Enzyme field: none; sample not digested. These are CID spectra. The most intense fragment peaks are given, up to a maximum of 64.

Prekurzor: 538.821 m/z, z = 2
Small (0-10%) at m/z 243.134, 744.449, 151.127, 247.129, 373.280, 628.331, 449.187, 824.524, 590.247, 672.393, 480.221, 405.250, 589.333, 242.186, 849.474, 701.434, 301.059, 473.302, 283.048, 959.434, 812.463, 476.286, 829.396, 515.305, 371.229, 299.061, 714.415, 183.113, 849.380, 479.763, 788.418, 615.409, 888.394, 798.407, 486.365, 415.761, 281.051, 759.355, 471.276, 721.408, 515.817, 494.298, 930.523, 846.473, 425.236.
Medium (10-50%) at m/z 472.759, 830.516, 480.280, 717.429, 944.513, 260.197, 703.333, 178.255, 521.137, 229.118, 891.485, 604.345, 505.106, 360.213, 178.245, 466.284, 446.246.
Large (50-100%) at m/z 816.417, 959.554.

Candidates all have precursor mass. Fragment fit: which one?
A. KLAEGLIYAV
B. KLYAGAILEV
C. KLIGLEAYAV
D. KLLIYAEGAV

The answer is B.

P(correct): 0.99
Fragment annotation:
247.129: y2+
360.213: y3+
473.302: y4+
672.393: y7+
242.186: b2+
405.250: b3+
476.286: b4+
604.345: b6+
717.429: b7+
830.516: b8+
415.761: b8++
959.554: b9+
480.280: b9++
229.118: y2-H2O+
930.523: y9-H2O+
471.276: b9-H2O++
Likely co-fragmented peptide: ALM[Oxidation]EEILKL (2+, m/z 538.31): y2+ 260.197, y3+ 373.280, y4+ 486.365, b5+ 590.247, y5+ 615.409, b6+ 703.333, y6+ 744.449, b7+ 816.417, y7+ 891.485, b8+ 944.513